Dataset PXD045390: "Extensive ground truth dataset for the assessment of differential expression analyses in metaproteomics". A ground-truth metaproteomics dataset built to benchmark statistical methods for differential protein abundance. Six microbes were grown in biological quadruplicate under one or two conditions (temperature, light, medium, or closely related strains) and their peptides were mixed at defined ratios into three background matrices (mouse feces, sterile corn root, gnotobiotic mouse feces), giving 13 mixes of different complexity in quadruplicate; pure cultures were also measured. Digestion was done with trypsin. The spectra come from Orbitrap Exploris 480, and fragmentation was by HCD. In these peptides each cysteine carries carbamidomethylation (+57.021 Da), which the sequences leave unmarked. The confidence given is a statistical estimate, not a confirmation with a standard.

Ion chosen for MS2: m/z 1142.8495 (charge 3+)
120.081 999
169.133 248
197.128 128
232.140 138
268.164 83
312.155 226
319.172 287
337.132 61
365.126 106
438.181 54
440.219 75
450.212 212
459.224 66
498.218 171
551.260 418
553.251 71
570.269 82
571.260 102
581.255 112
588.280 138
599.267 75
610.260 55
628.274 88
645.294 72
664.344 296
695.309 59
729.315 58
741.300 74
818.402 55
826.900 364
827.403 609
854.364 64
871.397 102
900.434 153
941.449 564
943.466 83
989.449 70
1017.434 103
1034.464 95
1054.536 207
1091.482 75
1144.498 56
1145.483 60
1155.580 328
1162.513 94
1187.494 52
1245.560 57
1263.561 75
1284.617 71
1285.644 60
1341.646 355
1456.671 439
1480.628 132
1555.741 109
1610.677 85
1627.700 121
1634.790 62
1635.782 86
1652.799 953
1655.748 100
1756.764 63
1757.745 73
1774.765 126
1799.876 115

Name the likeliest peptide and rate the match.
ATIGNMGPEYGATCGFFPVDGETINYLTMSGR - near certain

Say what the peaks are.
* 232.140 = y2
* 319.172 = y3
* 450.212 = y4
* 551.260 = y5
* 664.344 = y6
* 827.403 = y7
* 941.449 = y8
* 1054.536 = y9
* 1155.580 = y10
* 1284.617 = y11
* 1341.646 = y12
* 1456.671 = y13
* 1555.741 = y14
* 1652.799 = y15
* 826.900 = y15^2+
* 1799.876 = y16
* 900.434 = y16^2+
* 588.280 = b6
* 871.397 = b9
* 1034.464 = b10
* 1091.482 = b11
* 1162.513 = b12
* 1263.561 = b13
* 1480.628 = b15
* 1627.700 = b16
* 1774.765 = b17
* 1634.790 = y15-18
* 268.164 = b3-18
* 570.269 = b6-18
* 571.260 = b6-17
* 628.274 = b7-17
* 854.364 = b9-17
* 1017.434 = b10-17
* 1144.498 = b12-18
* 1145.483 = b12-17
* 1245.560 = b13-18
* 169.133 = PV-28 internal
* 197.128 = PV internal
* 312.155 = PVD internal
* 365.126 = CGF internal
* 459.224 = FPVD internal
* 498.218 = PVDGE internal
* 599.267 = PVDGET internal
* 120.081 = Imm-F
* 1635.782 = y15-18 13C

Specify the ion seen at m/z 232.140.
m/z 232.140 corresponds to y2, i.e. the last 2 residues (GR), charge 1+.

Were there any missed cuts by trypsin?
Zero missed sites.

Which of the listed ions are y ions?
y2, y3, y4, y5, y6, y7, y8, y9, y10, y11, y12, y13, y14, y15 and y16.